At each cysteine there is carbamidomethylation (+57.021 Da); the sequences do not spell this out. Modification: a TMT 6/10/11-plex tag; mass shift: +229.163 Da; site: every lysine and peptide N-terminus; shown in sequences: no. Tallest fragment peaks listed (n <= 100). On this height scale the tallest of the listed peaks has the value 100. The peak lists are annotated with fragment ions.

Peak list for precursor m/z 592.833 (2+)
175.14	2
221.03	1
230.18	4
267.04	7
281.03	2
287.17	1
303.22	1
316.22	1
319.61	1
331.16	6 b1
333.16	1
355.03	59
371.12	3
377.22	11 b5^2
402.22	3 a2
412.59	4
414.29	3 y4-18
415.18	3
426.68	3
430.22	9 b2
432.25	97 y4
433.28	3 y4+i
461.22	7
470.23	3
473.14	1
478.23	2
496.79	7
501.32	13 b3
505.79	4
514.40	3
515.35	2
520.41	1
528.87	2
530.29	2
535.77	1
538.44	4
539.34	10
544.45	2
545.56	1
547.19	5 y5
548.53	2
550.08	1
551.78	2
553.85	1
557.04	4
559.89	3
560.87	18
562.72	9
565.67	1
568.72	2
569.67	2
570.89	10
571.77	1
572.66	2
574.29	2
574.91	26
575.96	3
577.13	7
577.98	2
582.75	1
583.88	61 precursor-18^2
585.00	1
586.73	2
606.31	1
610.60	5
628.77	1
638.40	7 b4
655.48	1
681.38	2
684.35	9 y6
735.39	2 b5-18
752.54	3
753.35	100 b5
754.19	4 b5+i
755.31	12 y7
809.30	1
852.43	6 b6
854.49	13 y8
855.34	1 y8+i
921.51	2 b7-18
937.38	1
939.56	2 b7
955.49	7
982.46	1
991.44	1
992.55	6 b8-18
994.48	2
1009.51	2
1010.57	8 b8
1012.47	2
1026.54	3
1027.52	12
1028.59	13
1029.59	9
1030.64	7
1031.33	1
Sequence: TVAHDVSAR - very strong, 99%
Formula: C47[13C]4H86N15[15N]O16
Share of listed intensity explained: 54%
Bonds covered: 8 of 8
From protein: Oxaloacetate tautomerase Fahd2a, mitochondrial (Fahd2a, B2RYW9)
Location: 186-194
Neutral mass: 1183.651 Da

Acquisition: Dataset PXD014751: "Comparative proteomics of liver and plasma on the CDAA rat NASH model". The sample derives from Rattus norvegicus. Sample details: strain: Han Wistar (RjHan:WI); time: 12 weeks on diet; diet: CDAA and CSAA animals mixed in one TMT plex. Digestion enzyme: trypsin. Tandem mass spectra were obtained on Orbitrap Fusion Lumos by means of CID fragmentation. Fragment tolerance: 0.5 m/z.